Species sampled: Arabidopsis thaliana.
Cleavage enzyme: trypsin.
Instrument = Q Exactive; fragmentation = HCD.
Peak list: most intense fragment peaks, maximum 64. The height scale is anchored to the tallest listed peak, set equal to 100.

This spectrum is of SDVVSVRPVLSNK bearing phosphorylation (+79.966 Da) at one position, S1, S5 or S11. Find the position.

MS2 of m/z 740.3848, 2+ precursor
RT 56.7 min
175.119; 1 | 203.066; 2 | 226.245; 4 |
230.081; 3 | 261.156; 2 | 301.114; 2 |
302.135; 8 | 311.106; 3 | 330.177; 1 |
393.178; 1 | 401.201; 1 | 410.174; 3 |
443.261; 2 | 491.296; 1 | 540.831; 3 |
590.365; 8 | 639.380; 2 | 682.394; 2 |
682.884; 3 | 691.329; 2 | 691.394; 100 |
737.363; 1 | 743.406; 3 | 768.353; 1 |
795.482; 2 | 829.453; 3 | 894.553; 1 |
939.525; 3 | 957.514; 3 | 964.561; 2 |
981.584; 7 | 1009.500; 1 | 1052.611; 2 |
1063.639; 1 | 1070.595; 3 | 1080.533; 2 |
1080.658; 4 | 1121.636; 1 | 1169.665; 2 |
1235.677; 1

The ions b_7+ at 743.406, b_9+ at 939.525 and b_10+ at 1052.611 fit S11 and not S5. Checked against b_3+ at 302.135, b_7+ at 743.406 and b_9+ at 939.525: S11 fits, no fit for S1. The residue carrying it is S11: SDVVSVRPVLS[+79.9663]NK.

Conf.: almost certain
Peaks accounted for:
* 203.066 = b_2+
* 261.156 = y_2+
* 302.135 = b_3+
* 330.177 = y_3-H3PO4+
* 401.201 = b_4+
* 443.261 = y_4-H3PO4+
* 491.296 = y_9-H3PO4++
* 540.831 = y_10-H3PO4++
* 590.365 = y_11-H3PO4++
* 639.380 = y_6-H3PO4+
* 691.394 = precursor-H3PO4++
* 737.363 = y_6+
* 743.406 = b_7+
* 795.482 = y_7-H3PO4+
* 894.553 = y_8-H3PO4+
* 939.525 = b_9+
* 981.584 = y_9-H3PO4+
* 1052.611 = b_10+
* 1080.658 = y_10-H3PO4+
* 1121.636 = b_11-H3PO4+
* 1235.677 = b_12-H3PO4+